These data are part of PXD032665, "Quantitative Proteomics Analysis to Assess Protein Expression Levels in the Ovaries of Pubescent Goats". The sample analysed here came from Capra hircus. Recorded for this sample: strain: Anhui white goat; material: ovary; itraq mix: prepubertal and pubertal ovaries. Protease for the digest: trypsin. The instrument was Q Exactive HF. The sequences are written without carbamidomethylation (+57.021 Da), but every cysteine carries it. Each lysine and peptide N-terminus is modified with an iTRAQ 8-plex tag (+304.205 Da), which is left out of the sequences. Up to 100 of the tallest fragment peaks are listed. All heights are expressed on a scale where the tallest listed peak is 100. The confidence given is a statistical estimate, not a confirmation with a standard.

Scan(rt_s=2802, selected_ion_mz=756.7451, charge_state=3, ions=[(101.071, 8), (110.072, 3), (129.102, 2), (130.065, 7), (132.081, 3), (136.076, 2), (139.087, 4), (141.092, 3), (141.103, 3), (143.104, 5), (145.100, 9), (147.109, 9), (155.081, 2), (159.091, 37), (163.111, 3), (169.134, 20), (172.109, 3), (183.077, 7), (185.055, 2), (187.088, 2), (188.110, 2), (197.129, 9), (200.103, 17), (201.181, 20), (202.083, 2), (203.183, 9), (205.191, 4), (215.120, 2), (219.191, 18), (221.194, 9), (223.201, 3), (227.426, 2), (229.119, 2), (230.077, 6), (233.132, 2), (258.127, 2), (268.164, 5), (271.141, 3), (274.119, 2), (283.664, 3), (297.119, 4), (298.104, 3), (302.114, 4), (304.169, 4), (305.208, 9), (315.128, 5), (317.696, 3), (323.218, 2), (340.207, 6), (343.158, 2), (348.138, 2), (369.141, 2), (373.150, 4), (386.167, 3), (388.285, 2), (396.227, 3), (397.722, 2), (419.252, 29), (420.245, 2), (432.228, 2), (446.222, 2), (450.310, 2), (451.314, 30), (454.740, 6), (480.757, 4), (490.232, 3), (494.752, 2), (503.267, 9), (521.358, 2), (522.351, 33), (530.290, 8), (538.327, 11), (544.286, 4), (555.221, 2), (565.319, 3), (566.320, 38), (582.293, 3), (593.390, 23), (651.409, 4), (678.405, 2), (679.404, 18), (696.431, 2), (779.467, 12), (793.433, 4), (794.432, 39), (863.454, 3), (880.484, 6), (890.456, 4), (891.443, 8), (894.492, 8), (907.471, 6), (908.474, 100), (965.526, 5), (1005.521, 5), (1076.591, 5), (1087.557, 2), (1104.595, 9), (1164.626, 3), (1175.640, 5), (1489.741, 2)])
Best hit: NFIN(deam)NPVAQADWAAK [0.98]
PTMs: deamidation on N4
Precursor mass error: -1.1 ppm
Matched intensity: 67%
Observed mass: 2267.213 Da
Peak annotations: 101.071 (immonium Q), 159.091 (immonium W), 169.134 (PV-CO internal), 172.109 (AQ-CO internal), 197.129 (PV internal), 200.103 (AQ internal), 202.083 (N(deam)N-CO internal), 229.119 (IN(deam) internal), 230.077 (N(deam)N internal), 268.164 (PVA internal), 271.141 (AQA internal), 305.208 (intact tag), 315.128 (QAD internal), 343.158 (IN(deam)N internal), 373.150 (ADW internal), 386.167 (AQAD internal), 419.252 (b1), 451.314 (y1), 522.351 (y2), 538.327 (a2), 566.320 (b2), 593.390 (y3), 651.409 (a3), 679.404 (b3), 779.467 (y4), 794.432 (b4), 890.456 (b5-H2O), 891.443 (b5-NH3), 894.492 (y5), 908.474 (b5), 965.526 (y6), 1005.521 (b6), 1076.591 (a7), 1087.557 (b7-NH3), 1104.595 (b7), 1164.626 (y8), 1175.640 (b8), 1489.741 (b11)